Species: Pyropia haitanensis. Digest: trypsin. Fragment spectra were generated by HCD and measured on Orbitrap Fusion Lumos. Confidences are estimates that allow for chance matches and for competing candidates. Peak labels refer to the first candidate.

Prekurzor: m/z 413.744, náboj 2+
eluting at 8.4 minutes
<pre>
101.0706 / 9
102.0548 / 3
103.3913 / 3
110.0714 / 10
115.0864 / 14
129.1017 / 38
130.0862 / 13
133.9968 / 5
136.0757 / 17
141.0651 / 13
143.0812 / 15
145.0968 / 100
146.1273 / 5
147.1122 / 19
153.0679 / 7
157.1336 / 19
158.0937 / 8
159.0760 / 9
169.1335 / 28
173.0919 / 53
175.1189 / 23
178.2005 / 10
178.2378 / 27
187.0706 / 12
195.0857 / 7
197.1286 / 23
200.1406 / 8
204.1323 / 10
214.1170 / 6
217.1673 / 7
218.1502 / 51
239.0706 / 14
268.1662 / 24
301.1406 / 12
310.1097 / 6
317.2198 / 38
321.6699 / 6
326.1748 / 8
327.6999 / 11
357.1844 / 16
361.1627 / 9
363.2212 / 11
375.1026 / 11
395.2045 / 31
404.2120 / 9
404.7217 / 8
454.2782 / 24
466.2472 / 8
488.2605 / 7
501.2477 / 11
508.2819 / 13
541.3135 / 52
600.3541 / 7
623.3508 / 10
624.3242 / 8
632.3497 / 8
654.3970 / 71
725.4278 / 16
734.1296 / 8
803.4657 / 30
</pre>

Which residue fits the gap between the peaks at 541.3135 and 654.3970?
The observed gap, 113.0835, agrees with the residue mass of leucine or isoleucine (L/I), 113.0841.

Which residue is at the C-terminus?
Lysine, i.e. K.

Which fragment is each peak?
145.0968 is a2, 654.3970 is y6, 173.0919 is b2, 541.3135 is y5, 129.1017 is y1-H2O, 317.2198 is y3, 395.2045 is internal LSHG, 454.2782 is y4, 268.1662 is b3-H2O, 147.1122 is y1, 725.4278 is y7, 130.0862 is y1-NH3, 363.2212 is y7++, 327.6999 is y6++, 110.0714 is imm H

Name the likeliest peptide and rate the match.
TALSHGLK
Assignment confidence: confident, 99%

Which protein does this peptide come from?
Uncharacterized protein (I4F81_012235, A0ACC3CIM2, Pyropia yezoensis), residues 165 to 172 (not unique: other genes encoding it, 2).

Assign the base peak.
Assignment for m/z 145.0968: a2, i.e. the first 2 residues (TA), charge 1+, minus CO.

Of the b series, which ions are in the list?
b2.